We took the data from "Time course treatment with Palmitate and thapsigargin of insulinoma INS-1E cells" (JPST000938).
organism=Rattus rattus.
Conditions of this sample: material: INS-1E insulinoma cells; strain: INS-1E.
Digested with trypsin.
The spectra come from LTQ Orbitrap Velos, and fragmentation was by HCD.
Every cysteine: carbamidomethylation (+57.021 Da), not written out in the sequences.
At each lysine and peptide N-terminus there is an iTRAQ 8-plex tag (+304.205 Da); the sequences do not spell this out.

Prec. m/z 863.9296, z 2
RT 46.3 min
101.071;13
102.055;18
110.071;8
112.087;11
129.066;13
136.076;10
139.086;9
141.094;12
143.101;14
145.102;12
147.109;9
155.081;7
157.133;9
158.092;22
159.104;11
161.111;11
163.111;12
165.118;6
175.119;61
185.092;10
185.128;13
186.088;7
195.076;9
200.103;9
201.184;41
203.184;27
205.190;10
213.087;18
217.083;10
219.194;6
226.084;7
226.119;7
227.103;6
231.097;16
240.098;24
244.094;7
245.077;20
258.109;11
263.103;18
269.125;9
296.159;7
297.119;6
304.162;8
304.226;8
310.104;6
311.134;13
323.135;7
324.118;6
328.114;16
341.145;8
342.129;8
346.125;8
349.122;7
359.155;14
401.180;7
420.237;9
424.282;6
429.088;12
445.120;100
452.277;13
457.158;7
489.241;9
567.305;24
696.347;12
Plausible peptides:
- FDETEQALANER: 99%
Molecular formula: C66[13C]7H115N20[15N]O27; Calculated monoisotopic mass: 1725.8476 Da; Bonds covered: 6 of 11; Measured neutral mass: 1725.845 Da; Residues the ladder does not order: T4-L8, A9-N10
Annotated peaks:
175.119	y1
304.162	y2
489.241	y4
452.277	b1
567.305	b2
696.347	b3
158.092	y1-NH3
401.180	y3-NH3
424.282	a1
101.071	imm. Q
102.055	imm. E
112.087	imm. R-NH3